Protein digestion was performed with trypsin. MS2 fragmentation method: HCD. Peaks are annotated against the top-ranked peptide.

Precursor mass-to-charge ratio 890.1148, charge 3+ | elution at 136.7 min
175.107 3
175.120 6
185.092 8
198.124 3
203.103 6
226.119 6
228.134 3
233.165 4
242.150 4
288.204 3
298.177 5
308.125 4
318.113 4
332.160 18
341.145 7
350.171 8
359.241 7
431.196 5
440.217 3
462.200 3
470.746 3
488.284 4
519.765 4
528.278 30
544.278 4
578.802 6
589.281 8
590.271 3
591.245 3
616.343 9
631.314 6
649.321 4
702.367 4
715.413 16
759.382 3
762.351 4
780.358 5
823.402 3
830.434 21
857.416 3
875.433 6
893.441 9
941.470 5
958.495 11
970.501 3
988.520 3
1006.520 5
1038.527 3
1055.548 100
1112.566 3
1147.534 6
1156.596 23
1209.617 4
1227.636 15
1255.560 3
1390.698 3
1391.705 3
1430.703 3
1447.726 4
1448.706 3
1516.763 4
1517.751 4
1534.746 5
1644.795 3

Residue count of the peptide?
24 residues.

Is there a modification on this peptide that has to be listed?
No, none.

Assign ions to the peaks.
175.120  y1+
288.204  y2+
359.241  y3+
488.284  y4+
616.343  y5+
715.413  y6+
830.434  y7+
958.495  y8+
1055.548  y9+
528.278  y9++
1156.596  y10+
578.802  y10++
1227.636  y11+
1390.698  y12+
1447.726  y13+
1534.746  y14+
203.103  b2+
350.171  b3+
649.321  b6+
780.358  b7+
893.441  b8+
1006.520  b9+
941.470  y8-NH3+
470.746  y8-H2O++
1038.527  y9-NH3+
519.765  y9-NH3++
1209.617  y11-H2O+
1430.703  y13-NH3+
1644.795  y15-H2O+
823.402  y15-NH3++
185.092  b2-H2O+
332.160  b3-H2O+
631.314  b6-H2O+
762.351  b7-H2O+
875.433  b8-H2O+
988.520  b9-H2O+
175.107  a2+
198.124  internal PQ-CO
226.119  internal PQ
228.134  internal VQ
242.150  internal IQ
308.125  internal SGY
318.113  internal GEM
341.145  internal PQD
431.196  internal LGEM
440.217  internal PQDV
1391.705  y12+ isotope

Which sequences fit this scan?
TTFLGEMLIQSGYATPQDVQEALR (99%)